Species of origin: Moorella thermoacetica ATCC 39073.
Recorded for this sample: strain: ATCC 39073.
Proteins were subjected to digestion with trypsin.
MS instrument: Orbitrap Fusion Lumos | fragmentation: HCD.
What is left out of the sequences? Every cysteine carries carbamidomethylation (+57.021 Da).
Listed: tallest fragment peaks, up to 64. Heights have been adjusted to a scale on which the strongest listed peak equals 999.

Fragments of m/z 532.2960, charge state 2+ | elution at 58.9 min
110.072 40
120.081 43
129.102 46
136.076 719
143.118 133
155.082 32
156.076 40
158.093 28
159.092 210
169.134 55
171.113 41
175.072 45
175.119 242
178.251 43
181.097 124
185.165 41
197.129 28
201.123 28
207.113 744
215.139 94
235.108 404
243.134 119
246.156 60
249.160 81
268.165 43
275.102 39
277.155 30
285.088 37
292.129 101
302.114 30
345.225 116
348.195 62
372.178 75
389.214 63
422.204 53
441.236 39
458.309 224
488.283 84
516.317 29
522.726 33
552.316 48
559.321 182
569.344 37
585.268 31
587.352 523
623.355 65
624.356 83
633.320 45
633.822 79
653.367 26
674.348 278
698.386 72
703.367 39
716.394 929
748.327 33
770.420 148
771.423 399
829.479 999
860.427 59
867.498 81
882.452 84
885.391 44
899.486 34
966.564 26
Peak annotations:
y1	175.119
y2	246.156
y3	345.225
y4	458.309
y5	587.352
y6	716.394
y7	829.479
b2	235.108
b3	348.195
y1-NH3	158.093
y5-H2O	569.344
y6-H2O	698.386
a2	207.113
internal VA-CO	143.118
internal VA	171.113
internal LE-CO	215.139
internal LE	243.134
internal YL-CO	249.160
internal YL	277.155
internal LEE	372.178
imm(Y)	136.076
Interpretation: AYLEEIVAR
Confidence in the match: 99%
PTMs: none
Elemental formula: C48H78N12O15
Bond coverage: 7 of 8
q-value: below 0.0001
Order taken from the database: A1-Y2
Likely co-fragmented peptide: DSWDAVVDR/2 at m/z 531.75, with y3 389.214, y4 488.283, y5 559.321, y6 674.348, y7 860.427